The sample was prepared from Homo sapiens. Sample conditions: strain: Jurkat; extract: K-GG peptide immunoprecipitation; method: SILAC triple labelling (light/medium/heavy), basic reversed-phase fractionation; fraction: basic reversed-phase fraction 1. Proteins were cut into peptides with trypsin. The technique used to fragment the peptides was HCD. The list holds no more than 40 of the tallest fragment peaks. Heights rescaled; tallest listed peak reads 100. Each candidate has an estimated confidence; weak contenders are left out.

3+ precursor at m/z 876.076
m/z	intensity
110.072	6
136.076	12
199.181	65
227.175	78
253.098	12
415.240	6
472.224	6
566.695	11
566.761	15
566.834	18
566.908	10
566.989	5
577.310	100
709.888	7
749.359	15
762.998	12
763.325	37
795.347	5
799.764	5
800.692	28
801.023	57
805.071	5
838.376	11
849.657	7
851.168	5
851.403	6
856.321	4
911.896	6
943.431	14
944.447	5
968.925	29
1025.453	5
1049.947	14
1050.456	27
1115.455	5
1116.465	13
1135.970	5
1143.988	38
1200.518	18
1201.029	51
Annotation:
* 577.310 = y5
* 749.359 = y7 +GD
* 943.431 = y9 +GH
* 472.224 = y9++
* 1049.947 = y18++
* 1115.455 = y19++ +M
* 1143.988 = y20++ +G
* 1200.518 = y21++ +I
* 838.376 = y22+++ +L
* 227.175 = b2 +IL
* 1025.453 = b18++
* 199.181 = a2
* 110.072 = immonium H
* 136.076 = immonium Y
* 1050.456 = y18++ iso1
* 1201.029 = y21++ iso1
Proposed peptide: ILIGMYNC(+57.02)AHEMLHGHGDPSFAR
Probability: 90%
Could also be: -
Cleavages seen: 8 of 22 | Protein: Nck-associated protein 1-like (NCKAP1L, P55160) | Residues: 153-175 | Organism: Homo sapiens | Order not fixed by the main ion series: Y6-H14, G15-H16, G17-D18, P19-R23